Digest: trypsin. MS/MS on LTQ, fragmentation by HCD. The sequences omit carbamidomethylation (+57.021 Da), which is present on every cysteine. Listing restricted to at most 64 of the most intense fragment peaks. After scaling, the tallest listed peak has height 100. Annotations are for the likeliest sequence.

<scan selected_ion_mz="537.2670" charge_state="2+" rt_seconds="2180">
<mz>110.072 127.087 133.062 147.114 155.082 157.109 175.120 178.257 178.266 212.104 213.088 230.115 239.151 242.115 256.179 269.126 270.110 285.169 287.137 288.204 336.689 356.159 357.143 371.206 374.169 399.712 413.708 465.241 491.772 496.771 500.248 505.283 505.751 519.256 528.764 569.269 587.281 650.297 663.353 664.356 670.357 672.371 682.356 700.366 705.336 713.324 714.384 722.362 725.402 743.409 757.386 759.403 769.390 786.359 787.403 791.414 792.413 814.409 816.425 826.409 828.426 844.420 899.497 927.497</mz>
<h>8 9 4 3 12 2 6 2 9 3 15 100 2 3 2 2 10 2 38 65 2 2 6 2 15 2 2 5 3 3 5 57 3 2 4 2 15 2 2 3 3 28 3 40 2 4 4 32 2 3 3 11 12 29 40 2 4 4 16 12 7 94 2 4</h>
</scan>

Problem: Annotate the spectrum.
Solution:
133.062 y1 +N
230.115 y2 +P
287.137 y3 +G
374.169 y4 +S
256.179 b2 +VR
371.206 b3 +D
500.248 b4 +E
587.281 b5 +S
700.366 b6 +I
787.403 b7 +S
844.420 b8 +G
212.104 y2-H2O
213.088 y2-NH3
269.126 y3-H2O
270.110 y3-NH3
356.159 y4-H2O
357.143 y4-NH3
239.151 b2-NH3
569.269 b5-H2O
682.356 b6-H2O
769.390 b7-H2O
826.409 b8-H2O
413.708 b8-H2O^2
672.371 a6
759.403 a7
816.425 a8
127.087 int(GP-CO)
155.082 int(GP)
242.115 int(SGP)

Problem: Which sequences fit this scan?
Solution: VRDESISGPN
Reliability: high
Runners-up: none

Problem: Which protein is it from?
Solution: Peroxiredoxin (O69777), residues 16 to 25; it is shared, with other genes numbering 1.

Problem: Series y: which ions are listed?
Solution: y1, y2, y3 and y4.